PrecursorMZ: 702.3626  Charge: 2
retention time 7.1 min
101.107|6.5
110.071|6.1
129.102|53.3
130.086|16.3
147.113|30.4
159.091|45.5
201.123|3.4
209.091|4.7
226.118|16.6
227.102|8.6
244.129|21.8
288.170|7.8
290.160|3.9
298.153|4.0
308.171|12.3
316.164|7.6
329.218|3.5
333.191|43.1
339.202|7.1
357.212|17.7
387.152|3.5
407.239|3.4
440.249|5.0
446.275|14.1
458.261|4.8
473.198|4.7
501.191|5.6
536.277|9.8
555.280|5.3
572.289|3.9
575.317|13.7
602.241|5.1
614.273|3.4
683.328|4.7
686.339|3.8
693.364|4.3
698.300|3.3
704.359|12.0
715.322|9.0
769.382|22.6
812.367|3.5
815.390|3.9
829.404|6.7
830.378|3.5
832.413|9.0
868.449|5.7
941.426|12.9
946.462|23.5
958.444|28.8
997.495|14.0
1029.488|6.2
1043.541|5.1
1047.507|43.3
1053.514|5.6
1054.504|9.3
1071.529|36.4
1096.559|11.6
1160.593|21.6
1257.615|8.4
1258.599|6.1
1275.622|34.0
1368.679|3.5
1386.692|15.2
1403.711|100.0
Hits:
1. KDITNQEELWK, weak, 50%
2. KDITNQEEIWK, weak, 50%
Precursor neutral mass: 1402.711 Da
Peak annotations (best match):
y1 147.11
y2 333.19
y3 446.28
y4 575.32
y5 704.36
y6 832.41
y7 946.46
y8 1047.51
y9 1160.59
y10 1275.62
b2 244.13
b3 357.21
b4 458.26
b7 829.40
b8 958.44
b9 1071.53
b10 1257.62
y1-H2O 129.10
y1-NH3 130.09
y2-NH3 316.16
y6-NH3 815.39
y9-NH3 2+ 572.29
y10-NH3 1258.60
b2-H2O 226.12
b2-NH3 227.10
b3-H2O 339.20
b4-H2O 440.25
b5-NH3 555.28
b6-NH3 683.33
b8-NH3 941.43
b9-H2O 1053.51
b9-NH3 1054.50
a1 101.11
a3 329.22
a9 1043.54
prec 1403.71
internal QEE 387.15
internal TNQE 473.20
internal NQEE 501.19
immonium W 159.09

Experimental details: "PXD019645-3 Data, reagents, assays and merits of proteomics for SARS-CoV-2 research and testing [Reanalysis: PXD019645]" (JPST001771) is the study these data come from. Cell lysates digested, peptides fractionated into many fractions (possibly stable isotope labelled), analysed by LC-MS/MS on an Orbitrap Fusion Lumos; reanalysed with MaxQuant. Sample details: material: cells. Peptides were produced with trypsin as the protease. The measurements were made on Orbitrap Fusion Lumos.